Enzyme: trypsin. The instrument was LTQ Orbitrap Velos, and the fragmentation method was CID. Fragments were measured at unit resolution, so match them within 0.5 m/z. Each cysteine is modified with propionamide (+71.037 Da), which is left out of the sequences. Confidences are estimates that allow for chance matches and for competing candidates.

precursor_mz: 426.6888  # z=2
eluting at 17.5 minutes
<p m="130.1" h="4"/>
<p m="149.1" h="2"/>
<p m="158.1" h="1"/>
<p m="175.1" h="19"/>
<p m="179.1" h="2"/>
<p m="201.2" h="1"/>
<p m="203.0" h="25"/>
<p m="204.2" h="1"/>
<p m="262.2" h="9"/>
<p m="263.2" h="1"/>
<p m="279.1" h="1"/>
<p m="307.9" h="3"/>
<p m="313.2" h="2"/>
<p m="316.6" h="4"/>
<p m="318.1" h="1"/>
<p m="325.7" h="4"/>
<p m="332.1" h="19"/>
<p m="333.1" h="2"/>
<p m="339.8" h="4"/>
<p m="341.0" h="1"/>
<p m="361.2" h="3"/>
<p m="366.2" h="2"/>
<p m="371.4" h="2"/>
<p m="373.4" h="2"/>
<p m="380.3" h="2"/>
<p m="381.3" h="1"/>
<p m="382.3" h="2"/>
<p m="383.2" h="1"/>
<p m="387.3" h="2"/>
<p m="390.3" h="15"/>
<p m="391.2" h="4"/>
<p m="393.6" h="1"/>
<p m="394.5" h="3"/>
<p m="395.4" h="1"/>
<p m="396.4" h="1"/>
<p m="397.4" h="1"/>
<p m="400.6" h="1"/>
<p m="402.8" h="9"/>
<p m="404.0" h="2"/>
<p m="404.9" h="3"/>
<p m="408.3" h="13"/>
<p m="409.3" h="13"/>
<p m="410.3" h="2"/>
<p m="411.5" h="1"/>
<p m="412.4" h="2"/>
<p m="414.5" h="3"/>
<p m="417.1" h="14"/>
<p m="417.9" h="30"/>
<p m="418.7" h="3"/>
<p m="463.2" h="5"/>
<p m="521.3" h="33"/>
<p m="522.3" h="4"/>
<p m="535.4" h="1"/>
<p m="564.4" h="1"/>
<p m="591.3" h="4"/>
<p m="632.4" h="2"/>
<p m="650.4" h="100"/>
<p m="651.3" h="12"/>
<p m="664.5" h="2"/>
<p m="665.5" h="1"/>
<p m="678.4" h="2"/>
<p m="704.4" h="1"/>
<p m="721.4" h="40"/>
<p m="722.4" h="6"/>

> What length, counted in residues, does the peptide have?
It has 7 residues.

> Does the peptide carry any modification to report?
No, none to report.

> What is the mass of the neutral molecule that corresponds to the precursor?
Computed: 851.363 Da. Method: (m/z − 1.00728) × 2.

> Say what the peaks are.
262.2 is y2, 390.3 is y3, 521.3 is y4, 650.4 is y5, 325.7 is y5++, 721.4 is y6, 361.2 is y6++, 203.0 is b2, 332.1 is b3, 463.2 is b4, 591.3 is b5, 678.4 is b6, 175.1 is y1 or a2, 417.9 is precursor-H2O++, 391.2 is y3 M+1, 522.3 is y4 M+1, 651.3 is y5 M+1, 722.4 is y6 M+1

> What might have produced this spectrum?
MAEMQSR (confidence 0.99)

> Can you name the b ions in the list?
b2, b3, b4, b5 and b6.

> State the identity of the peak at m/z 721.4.
Peak at m/z 721.4, assigned y6: the last 6 residues (AEMQSR), charge 1+.

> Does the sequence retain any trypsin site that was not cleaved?
None.

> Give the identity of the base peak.
m/z 650.4: y5, the last 5 residues (EMQSR), charge 1+.